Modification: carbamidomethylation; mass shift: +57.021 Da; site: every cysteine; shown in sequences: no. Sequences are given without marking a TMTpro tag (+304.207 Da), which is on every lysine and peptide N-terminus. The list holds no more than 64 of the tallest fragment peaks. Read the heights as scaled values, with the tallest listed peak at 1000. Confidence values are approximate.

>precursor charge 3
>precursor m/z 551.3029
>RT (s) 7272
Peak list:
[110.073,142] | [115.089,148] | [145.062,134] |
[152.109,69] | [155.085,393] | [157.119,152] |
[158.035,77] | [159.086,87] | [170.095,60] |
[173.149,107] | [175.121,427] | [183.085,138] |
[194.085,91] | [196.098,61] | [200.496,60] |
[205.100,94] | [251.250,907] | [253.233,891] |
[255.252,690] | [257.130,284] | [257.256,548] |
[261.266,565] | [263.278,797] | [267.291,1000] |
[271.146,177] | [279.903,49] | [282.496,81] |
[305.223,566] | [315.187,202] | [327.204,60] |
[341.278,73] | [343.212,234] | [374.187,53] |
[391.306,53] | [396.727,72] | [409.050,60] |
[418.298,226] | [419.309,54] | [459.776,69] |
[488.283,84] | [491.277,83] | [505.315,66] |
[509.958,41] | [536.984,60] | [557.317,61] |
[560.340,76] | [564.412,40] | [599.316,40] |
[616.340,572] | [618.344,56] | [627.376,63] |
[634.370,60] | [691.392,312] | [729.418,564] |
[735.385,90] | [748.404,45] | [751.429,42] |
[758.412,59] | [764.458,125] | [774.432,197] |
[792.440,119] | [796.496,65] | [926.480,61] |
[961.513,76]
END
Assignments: 175.121 [y_1 +R] | 488.283 [y_4 +AIE] | 616.340 [y_5 +Q] | 729.418 [y_6 +L] | 961.513 [y_8 +TM] | 418.298 [b_1 +I] | 634.370 [b_3 +TD] | 691.392 [b_4 +G] | 792.440 [b_5 +T] | 599.316 [y_5-NH3] | 774.432 [b_5-H2O]
Candidates, best first:
1. ITDGTMLQAIER: 99%
PTMs: only the fixed ones
Chemical formula: C64[13C]7H123N17[15N]2O23S
Theoretical neutral mass: 1650.8935 Da
Mass error: -4.0 ppm
Share of listed intensity explained: 21%
Bonds covered: 8 of 11
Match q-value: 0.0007
Observed mass: 1650.887 Da
Order not shown by the fragments: T2-D3, A9-E11

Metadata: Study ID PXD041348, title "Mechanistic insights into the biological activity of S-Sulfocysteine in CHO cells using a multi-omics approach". Material from Cricetulus griseus was analysed. Sample details: run type: fraction series; strain: CHO-K1 GS; material: cells; extract: tryptic peptides, high pH reversed-phase fraction; fraction: fraction 2. Proteins were proteolysed with trypsin. Run on timsTOF Pro.